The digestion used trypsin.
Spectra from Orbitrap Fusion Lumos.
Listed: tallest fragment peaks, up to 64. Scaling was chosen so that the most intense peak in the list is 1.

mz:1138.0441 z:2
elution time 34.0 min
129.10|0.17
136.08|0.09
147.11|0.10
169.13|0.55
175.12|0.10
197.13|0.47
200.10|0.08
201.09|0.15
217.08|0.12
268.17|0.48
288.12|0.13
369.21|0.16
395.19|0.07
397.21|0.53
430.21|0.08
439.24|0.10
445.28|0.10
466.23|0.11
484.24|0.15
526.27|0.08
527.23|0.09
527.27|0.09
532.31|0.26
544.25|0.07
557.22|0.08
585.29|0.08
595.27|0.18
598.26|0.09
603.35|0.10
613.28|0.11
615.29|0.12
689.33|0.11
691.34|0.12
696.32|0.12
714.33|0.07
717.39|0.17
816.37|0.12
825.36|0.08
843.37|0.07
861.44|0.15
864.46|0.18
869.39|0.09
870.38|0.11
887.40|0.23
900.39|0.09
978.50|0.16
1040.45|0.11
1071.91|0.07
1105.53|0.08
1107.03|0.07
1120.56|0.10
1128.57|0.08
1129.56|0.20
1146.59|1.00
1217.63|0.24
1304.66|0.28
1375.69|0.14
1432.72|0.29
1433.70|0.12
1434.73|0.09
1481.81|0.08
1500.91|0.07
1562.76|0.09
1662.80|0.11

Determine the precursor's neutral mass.
2274.074 Da, which is the difference m/z − 1.00728 multiplied by 2.

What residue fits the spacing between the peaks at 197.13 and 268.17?
A difference of 71.04 is observed; it matches alanine (A), residue mass 71.04.

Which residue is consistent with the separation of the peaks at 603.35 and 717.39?
That is a gap of 114.04, so it matches asparagine (N) (residue mass 114.04).

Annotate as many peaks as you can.
  129.10 y1-H2O
  147.11 y1
  169.13 a2
  197.13 b2
  201.09 int AE
  217.08 int ES
  268.17 b3
  288.12 int AES
  369.21 a4
  397.21 b4
  430.21 int PANF
  445.28 y4
  466.23 b5-H2O
  484.24 b5
  532.31 y5
  544.25 int PANFN
  585.29 a6
  595.27 b6-H2O
  603.35 y6
  613.28 b6
  615.29 int PANFNA
  696.32 b7-H2O
  714.33 b7
  717.39 y7
  825.36 b8-H2O
  843.37 b8
  864.46 y8
  900.39 b9
  978.50 y9
  1040.45 b11-H2O
  1129.56 y11-NH3
  1146.59 y11
  1217.63 y12
  1304.66 y13
  1375.69 y14
  1432.72 y15
  1662.80 y17

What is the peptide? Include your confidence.
PVAESETEGASAPANFNASNAIK
Estimated probability: 99%